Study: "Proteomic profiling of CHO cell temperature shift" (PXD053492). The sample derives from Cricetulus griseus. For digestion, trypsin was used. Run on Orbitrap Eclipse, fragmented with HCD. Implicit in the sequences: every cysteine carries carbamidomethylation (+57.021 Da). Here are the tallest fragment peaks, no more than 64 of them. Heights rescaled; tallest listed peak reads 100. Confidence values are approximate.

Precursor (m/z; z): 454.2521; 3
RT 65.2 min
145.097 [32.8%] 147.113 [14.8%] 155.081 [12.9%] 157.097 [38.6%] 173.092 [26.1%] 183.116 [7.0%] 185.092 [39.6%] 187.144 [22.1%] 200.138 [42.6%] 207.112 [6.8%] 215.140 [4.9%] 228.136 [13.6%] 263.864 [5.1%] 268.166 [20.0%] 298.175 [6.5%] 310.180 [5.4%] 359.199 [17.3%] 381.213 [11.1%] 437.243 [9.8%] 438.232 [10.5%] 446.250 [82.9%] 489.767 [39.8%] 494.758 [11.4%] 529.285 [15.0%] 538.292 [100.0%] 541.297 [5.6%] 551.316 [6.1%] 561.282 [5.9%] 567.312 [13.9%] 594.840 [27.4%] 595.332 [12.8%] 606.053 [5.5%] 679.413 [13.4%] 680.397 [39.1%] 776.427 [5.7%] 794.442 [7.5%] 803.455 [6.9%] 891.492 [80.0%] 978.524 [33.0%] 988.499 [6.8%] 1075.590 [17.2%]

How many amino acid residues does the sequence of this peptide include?
Number of residues: 13.

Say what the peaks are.
a2 = 145.097, y1 = 147.113, b2-H2O = 155.081, internal PS-CO = 157.097, b2 = 173.092, internal PS = 185.092, internal TL-CO = 187.144, internal TL = 215.140, b3-H2O = 268.166, internal LPS = 298.175, y10+++ = 359.199, y8-H2O++ = 437.243, y4 = 438.232, y8++ = 446.250, y9++ = 489.767, y10-H2O++ = 529.285, y10++ = 538.292, internal PDKLS = 541.297, y5 = 551.316, b6 = 567.312, y11++ = 594.840, y6 = 679.413, y7-H2O = 776.427, y7 = 794.442, y8 = 891.492, y9 = 978.524, y10 = 1075.590

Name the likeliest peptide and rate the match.
ATLPSPDKLSGFK (very strong)